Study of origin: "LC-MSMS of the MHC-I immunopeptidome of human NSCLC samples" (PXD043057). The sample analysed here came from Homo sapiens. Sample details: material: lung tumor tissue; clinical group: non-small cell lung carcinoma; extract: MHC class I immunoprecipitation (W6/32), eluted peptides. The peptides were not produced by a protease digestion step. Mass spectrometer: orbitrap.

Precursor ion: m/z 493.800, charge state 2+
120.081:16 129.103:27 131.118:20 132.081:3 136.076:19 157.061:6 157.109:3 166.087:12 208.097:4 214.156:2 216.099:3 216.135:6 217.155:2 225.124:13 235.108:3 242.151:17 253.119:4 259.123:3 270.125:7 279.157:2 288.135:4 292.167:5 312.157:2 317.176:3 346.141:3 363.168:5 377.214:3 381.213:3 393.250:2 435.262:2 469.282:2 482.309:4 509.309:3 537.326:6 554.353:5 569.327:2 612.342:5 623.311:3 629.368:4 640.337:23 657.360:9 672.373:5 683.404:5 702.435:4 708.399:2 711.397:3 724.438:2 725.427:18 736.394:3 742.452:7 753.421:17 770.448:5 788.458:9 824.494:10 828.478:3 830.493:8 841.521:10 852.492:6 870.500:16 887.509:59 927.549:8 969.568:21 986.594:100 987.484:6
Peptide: RQLRCLVV
Estimated confidence: 99%
Alternatives: none
Modifications: none | Chemical formula: C42H79N15O10S | Intensity explained: 34% | From protein: ATP-dependent RNA helicase DDX24 (DDX24, Q9GZR7) | Protein positions: 463-470 | Protein's organism: Homo sapiens | Residues whose order the peaks leave open: L3-R4
Matched peaks: y2 (217.16), y6 (702.44), y7 (830.49), b4 (554.35), b5 (657.36), b6 (770.45), b7 2+ (435.26), b4-NH3 (537.33), b5-NH3 (640.34), b6-NH3 (753.42), b6-NH3 2+ (377.21), b7-NH3 (852.49), a5 (629.37), a6 (742.45), p (986.59)